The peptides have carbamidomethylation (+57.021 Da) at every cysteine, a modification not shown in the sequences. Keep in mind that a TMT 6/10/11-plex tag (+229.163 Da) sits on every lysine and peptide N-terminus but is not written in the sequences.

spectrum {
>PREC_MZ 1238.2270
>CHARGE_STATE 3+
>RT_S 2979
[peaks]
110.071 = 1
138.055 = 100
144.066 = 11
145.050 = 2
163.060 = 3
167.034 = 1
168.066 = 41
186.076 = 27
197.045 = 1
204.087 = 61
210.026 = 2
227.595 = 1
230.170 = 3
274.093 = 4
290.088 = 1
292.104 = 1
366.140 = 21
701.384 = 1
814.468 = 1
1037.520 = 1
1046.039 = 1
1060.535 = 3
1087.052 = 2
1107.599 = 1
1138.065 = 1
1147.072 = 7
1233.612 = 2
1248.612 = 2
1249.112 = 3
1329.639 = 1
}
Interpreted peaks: -
Assignment: no confident match
Measured neutral mass: 3711.659 Da

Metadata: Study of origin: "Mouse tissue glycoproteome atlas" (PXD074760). Sample from Mus musculus. The proteins underwent trypsin digestion. Instrument and fragmentation method: Orbitrap Exploris 240, HCD.